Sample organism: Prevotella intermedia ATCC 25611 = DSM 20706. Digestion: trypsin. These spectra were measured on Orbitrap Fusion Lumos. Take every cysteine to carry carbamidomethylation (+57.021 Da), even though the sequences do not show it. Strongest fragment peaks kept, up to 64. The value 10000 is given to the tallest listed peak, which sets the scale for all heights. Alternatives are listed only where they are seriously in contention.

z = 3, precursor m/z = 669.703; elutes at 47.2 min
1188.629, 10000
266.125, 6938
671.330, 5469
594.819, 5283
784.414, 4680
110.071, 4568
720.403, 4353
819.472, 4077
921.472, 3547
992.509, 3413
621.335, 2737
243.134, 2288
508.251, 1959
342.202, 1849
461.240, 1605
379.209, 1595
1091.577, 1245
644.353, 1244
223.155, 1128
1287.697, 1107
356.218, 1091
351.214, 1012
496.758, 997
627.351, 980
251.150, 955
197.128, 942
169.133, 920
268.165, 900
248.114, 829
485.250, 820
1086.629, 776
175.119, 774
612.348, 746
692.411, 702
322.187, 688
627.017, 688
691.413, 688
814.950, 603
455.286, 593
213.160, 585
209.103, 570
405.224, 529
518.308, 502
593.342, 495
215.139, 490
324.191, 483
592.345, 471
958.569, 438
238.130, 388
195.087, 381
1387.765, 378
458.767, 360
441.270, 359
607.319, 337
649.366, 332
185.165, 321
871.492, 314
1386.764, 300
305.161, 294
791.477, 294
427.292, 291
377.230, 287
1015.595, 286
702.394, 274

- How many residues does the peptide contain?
  The peptide is 17 residues long.

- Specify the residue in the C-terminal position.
  Residue: arginine (R).

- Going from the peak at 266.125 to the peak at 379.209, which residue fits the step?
  gap=113.084; residue=leucine or isoleucine (L/I); residue mass=113.084

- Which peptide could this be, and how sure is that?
  AGHIELVVPVAHIWYFR
Certainty: 99%
Close rivals: none in contention

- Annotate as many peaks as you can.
  1188.629	y9
266.125	b3
671.330	y4
594.819	y9++
784.414	y5
110.071	immonium H
720.403	b7
819.472	b8
921.472	y6
992.509	y7
621.335	b6
243.134	IE internal
508.251	b5
342.202	ELV internal
461.240	y6++
379.209	b4
1091.577	y8
644.353	y10++
223.155	HI-CO internal
1287.697	y10
356.218	IEL internal
351.214	a4
496.758	y7++
627.351	y15+++ isotope
251.150	HI internal
197.128	VP internal
169.133	VP-CO internal
268.165	PVA internal
248.114	b3-H2O
485.250	y3
1086.629	b11
175.119	y1
612.348	b12++
692.411	a7
322.187	y2
627.017	y15+++
814.950	y13++
455.286	IELV internal
213.160	LV internal
209.103	AH internal
405.224	PVAH internal
518.308	PVAHI internal
593.342	a6
215.139	IE-CO internal
324.191	ELV-H2O internal
238.130	a3
195.087	GH internal
1387.765	y11 isotope
458.767	b9++
441.270	ELVV internal
185.165	LV-CO internal
871.492	y14++
1386.764	y11
305.161	y2-NH3
791.477	a8
1015.595	b10
702.394	b7-H2O